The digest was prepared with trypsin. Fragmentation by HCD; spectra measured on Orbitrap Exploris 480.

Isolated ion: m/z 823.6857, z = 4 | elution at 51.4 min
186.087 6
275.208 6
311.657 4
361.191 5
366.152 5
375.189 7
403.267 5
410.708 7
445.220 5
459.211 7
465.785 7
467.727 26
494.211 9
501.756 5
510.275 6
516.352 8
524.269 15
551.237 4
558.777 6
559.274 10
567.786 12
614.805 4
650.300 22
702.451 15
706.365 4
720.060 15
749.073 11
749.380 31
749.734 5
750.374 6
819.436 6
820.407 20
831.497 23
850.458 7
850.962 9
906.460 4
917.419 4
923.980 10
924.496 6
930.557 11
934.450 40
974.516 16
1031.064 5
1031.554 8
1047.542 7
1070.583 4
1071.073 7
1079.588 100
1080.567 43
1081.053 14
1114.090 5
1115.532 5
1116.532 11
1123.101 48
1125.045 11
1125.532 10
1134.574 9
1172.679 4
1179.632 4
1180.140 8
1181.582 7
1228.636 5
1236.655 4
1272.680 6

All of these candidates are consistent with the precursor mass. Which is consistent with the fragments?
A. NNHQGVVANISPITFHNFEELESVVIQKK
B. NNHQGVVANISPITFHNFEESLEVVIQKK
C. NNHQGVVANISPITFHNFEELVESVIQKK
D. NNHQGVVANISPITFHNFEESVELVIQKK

C, that is, NNHQGVVANISPITFHNFEELVESVIQKK.

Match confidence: 0.99
Fragment matches: 186.09 = int. QG, 275.21 = y2, 366.15 = b3, 375.19 = b7++, 403.27 = y3, 410.71 = b8++, 459.21 = b9-NH3++, 465.79 = y8++, 467.73 = b9++, 494.21 = b4, 516.35 = y4, 524.27 = b10++, 551.24 = b5, 558.78 = b11-H2O++, 559.27 = b11-NH3++, 567.79 = b11++, 650.30 = b6, 702.45 = y6, 720.06 = y18+++, 749.07 = y19+++, 749.38 = b7, 750.37 = b20+++, 819.44 = prec-NH3++++, 820.41 = b8, 831.50 = y7, 850.46 = y14++, 850.96 = y14++ iso1, 906.46 = a9, 917.42 = b9-NH3, 923.98 = y15++, 930.56 = y8, 934.45 = b9, 974.52 = y16++, 1031.06 = y17++, 1047.54 = b10, 1070.58 = y18-H2O++, 1071.07 = y18-NH3++, 1079.59 = y18++, 1114.09 = y19-H2O++, 1123.10 = y19++, 1125.05 = b20++, 1134.57 = b11, 1172.68 = y10, 1179.63 = y20++, 1180.14 = y20++ iso1, 1181.58 = b21++, 1236.66 = y21++